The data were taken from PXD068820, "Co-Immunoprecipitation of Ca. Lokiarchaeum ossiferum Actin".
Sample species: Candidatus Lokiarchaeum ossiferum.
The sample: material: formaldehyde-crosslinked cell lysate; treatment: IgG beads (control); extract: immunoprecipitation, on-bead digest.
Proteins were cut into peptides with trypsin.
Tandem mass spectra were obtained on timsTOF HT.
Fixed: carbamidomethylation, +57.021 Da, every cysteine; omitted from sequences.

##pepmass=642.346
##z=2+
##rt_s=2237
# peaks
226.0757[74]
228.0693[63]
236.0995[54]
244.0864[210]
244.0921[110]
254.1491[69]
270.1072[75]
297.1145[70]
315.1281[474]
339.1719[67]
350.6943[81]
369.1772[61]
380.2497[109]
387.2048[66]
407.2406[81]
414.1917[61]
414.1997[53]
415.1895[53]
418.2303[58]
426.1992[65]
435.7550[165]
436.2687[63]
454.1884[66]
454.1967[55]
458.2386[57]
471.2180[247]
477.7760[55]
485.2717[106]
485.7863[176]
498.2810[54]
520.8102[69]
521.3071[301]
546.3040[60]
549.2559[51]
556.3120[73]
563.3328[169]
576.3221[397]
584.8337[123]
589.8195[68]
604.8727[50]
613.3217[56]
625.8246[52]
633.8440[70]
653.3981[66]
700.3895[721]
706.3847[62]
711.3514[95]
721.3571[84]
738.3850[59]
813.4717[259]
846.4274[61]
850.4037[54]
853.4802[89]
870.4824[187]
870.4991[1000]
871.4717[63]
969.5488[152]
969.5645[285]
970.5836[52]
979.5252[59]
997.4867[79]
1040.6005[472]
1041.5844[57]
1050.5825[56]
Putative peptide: DQAVGIHQFIR [confident, 99%]
Mods: none
Chemical formula: C57H90N18O16
Calculated monoisotopic mass: 1282.6782 Da
Backbone bonds with an ion: 7 of 10
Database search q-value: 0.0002
Protein: Helicase ATP-binding domain-containing protein (NEF87_001046, A0ABY6HQD2)
Protein's organism: Candidatus Lokiarchaeum
Observed mass: 1282.677 Da
Order taken from the database: Q8-R11
Identified fragments: y7 = 870.4991; y5 = 700.3895; b3 = 315.1281; y9 = 1040.6005; y10-17^2 = 576.3221; y8 = 969.5645; y6 = 813.4717; b5 = 471.2180; y4 = 563.3328; y7^2 = 435.7550; y10^2 = 584.8337; b2 = 244.0921; y7-17 = 853.4802; b7 = 721.3571; y6^2 = 407.2406; y5^2 = 350.6943; b3-18 = 297.1145; precursor-17^2 = 633.8440; y9^2 = 520.8102; y4-17 = 546.3040; b5-17 = 454.1967; b4 = 414.1997